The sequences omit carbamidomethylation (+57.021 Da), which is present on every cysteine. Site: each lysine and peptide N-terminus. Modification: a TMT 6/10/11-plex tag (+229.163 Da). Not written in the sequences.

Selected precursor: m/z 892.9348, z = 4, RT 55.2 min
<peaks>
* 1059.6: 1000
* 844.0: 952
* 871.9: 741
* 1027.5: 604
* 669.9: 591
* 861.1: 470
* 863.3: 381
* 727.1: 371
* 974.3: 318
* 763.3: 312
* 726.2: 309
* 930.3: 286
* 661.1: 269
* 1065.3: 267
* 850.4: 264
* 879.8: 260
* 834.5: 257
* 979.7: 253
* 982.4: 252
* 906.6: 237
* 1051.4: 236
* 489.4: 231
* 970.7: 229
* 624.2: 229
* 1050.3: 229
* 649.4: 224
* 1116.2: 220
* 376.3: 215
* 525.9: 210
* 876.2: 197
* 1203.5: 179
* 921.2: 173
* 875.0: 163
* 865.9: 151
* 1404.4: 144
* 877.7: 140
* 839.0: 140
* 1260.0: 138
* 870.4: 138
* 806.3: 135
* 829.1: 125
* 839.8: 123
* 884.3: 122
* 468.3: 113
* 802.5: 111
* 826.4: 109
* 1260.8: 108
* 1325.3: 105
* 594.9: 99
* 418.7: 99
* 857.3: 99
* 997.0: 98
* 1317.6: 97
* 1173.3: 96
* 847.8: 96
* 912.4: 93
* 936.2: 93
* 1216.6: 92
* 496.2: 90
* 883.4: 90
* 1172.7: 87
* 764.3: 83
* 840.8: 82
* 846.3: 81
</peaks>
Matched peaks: {"376.3": "y1", "489.4": "y2", "649.4": "y3", "763.3": "y4", "834.5": "y5", "879.8": "y13^2", "979.7": "y15^2", "1059.6": "y16^2", "1116.2": "y17^2", "1173.3": "y18^2", "1216.6": "y19^2", "1260.0": "y20^2", "1317.6": "y21^2", "496.2": "b2", "624.2": "b3", "418.7": "b5^2", "1050.3": "b7", "525.9": "b7^2", "669.9": "b10^2", "726.2": "b11^2", "806.3": "b12^2", "857.3": "b13^2", "906.6": "b14^2", "1203.5": "b19^2", "936.2": "b23^3", "974.3": "b24^3", "1027.5": "b25^3", "847.8": "b13-H2O^2", "468.3": "b6^2 or a2", "970.7": "b15^2 or y15-H2O^2", "764.3": "y4 13C"}
Match: EHQPDVDSSNICTVQTHVENQSANCLK, probability 0.99
Precursor mass error: +0.4 ppm | Matched intensity: 51% | Bonds covered: 18 of 26 | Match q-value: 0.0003 | From protein: Protein SCAF11 (SCAF11, Q99590) | Location: 422-448

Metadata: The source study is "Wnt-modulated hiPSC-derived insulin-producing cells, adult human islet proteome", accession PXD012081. The sample originates from Homo sapiens. Sample conditions: run type: fraction series; material: hiPSC-derived pancreatic endocrine cells and adult pancreatic islets (mixed in TMT pool); extract: basic pH reversed-phase peptide fraction. Digestion: trypsin. Mass spectrometer Orbitrap Fusion, fragmentation CID. Fragment m/z values are accurate only to about 0.5.